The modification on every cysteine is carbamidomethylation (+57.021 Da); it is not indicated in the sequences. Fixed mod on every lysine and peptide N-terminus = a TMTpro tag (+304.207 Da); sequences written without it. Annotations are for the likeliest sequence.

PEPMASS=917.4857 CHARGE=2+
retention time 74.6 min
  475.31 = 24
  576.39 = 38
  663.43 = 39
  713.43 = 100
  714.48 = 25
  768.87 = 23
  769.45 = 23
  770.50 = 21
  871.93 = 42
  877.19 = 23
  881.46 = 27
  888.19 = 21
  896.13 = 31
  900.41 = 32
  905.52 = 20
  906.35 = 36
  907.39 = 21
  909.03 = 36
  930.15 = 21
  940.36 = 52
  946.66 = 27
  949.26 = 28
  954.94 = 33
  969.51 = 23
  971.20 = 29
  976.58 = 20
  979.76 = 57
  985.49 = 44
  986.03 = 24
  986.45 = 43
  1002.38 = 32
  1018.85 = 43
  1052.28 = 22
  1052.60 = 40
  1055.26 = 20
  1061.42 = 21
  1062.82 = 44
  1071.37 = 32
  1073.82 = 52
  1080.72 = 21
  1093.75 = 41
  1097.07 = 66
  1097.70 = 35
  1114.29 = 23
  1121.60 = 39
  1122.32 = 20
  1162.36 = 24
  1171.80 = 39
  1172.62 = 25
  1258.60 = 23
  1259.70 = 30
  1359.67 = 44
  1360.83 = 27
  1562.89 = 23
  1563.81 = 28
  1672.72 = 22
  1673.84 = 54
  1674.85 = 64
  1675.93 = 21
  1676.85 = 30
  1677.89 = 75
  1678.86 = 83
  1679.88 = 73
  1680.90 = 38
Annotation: y6 at 713.43 | y9 at 985.49 | y11 at 1258.60 | y12 at 1359.67 | b2 at 475.31 | b3 at 576.39 | b4 at 663.43 | b8 at 1121.60 | b12 at 1562.89 | y6 M+1 at 714.48 | y12 M+1 at 1360.83
Putative IDs:
- GITSWGSQPCALPR - 0.99
Molecular formula: C74[13C]7H129N21[15N]2O23S | Monoisotopic mass: 1832.9528 Da | Precursor mass error: +2.2 ppm | Explained intensity: 19% | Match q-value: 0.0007

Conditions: The sample derives from Macaca mulatta. Recorded for this sample: run type: fraction series; material: seminal fluid; mixed conditions: pre-THC, moderate THC, heavy THC and post-discontinuation samples plus pooled reference. Protein cleavage by trypsin. The instrument was Orbitrap Fusion. Fragment tolerance: 0.5 m/z.